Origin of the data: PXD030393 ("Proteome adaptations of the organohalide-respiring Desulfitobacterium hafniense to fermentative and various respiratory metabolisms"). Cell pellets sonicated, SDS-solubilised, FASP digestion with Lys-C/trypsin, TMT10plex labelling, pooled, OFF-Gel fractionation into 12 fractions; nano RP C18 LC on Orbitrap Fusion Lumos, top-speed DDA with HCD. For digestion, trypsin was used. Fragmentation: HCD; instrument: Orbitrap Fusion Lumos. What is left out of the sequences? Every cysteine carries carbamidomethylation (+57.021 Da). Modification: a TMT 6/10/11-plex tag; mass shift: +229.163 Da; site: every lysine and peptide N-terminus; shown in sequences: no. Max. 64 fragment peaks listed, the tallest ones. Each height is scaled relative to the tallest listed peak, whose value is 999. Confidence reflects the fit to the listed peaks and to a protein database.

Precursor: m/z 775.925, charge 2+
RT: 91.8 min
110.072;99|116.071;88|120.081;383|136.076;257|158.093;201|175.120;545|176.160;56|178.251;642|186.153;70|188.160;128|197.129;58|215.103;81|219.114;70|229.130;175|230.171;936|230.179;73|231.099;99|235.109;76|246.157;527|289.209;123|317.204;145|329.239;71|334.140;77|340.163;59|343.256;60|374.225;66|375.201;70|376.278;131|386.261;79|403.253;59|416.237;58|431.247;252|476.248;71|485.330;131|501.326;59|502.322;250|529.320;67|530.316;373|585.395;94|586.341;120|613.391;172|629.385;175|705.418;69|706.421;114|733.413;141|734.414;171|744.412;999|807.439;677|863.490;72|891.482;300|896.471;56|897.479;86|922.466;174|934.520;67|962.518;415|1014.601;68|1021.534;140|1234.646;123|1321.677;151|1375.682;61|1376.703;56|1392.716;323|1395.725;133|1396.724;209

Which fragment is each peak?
{"y1": 175.120, "y2": 246.157, "y3": 375.201, "y4": 476.248, "y7": 807.439, "y8": 922.466, "y9": 1021.534, "y12": 1234.646, "b1": 317.204, "b2": 374.225, "b3": 431.247, "b4": 530.316, "b5": 629.385, "b6": 744.412, "b7": 891.482, "b8": 962.518, "y1-17": 158.093, "y2-17": 229.130, "a1": 289.209, "a3": 403.253, "a4": 502.322, "a7": 863.490, "a8": 934.520, "internal-VD": 215.103, "internal-FA": 219.114, "internal-TE": 231.099, "internal-DFA": 334.140, "F immonium": 120.081, "intact tag": 230.171}

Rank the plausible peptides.
SGGVVDFALTEAR
Est. probability: 99%